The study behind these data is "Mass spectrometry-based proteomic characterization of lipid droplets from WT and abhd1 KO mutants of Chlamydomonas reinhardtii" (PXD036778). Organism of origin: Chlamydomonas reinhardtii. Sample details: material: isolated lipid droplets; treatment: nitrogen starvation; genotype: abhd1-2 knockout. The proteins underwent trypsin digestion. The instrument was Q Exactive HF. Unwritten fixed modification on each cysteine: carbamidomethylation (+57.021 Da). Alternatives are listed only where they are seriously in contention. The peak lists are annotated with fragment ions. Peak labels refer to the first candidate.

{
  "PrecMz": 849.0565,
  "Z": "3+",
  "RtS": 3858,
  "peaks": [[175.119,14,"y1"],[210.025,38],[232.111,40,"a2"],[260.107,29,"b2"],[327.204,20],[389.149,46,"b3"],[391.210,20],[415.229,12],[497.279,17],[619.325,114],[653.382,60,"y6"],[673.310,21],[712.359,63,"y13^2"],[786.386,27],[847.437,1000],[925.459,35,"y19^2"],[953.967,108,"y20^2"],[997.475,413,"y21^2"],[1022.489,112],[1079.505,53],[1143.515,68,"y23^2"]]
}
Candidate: CVEYSGGGPSGAPAEVCVDAPRPGR
Assignment confidence: probable
Chemical formula: C105H165N33O37S2
Calculated monoisotopic mass: 2544.1486 Da
Mass error: -0.3 ppm
Bonds covered: 8 of 24
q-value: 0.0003
Protein: Cytidyltransferase-like domain-containing protein (CHLRE_06g278116v5, A0A2K3DNV8)
Residues: 275-299
Taxon: Chlamydomonas reinhardtii
Observed mass: 2544.148 Da
Order taken from the database: C1-V2, G7-A12, P13-D19, A20-G24